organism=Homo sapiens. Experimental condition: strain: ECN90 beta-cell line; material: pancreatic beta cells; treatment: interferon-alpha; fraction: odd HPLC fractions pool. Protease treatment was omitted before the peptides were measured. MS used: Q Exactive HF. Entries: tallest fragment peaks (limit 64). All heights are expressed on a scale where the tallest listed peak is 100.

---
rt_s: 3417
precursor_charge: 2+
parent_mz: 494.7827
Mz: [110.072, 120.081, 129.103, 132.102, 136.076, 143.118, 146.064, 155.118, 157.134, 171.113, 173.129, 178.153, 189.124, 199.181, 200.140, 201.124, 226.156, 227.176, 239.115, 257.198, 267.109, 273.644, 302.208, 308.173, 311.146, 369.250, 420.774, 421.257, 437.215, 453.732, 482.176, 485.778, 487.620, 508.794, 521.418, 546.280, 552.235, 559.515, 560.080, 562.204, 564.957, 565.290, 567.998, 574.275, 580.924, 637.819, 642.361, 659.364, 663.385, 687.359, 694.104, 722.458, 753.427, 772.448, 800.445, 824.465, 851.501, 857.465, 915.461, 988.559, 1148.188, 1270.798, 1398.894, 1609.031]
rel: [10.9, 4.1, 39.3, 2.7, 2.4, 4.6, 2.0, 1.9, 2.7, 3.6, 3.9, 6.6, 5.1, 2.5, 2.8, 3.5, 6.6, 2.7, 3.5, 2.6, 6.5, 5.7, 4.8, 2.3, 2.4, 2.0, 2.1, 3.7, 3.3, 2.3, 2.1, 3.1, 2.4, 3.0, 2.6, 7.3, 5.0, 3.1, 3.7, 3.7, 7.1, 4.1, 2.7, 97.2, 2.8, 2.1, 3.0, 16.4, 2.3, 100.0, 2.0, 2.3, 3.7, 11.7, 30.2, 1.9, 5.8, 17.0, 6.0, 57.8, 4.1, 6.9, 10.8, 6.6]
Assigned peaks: 110.072: imm(H), 132.102: y1, 171.113: y2-H2O, 189.124: y2, 199.181: internal LL-CO, 227.176: internal LL, 239.115: a2, 267.109: b2, 302.208: y3, 308.173: internal IGH, 421.257: internal IGHL, 437.215: b4, 485.778: parent-H2O²⁺, 546.280: a5, 574.275: b5, 659.364: a6, 687.359: b6, 722.458: y7, 772.448: a7, 800.445: b7, 851.501: y8, 857.465: b8, 988.559: parent
Suggested sequence: HEIGHLLGL
How sure: confident
Not ruled out: none
Formula: C45H73N13O12
Precursor error: +0.7 ppm
Intensity explained: 68%
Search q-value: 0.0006
Source protein: A disintegrin and metalloproteinase with thrombospondin motifs 5 (ADAMTS5, Q9UNA0)
Protein's organism: Homo sapiens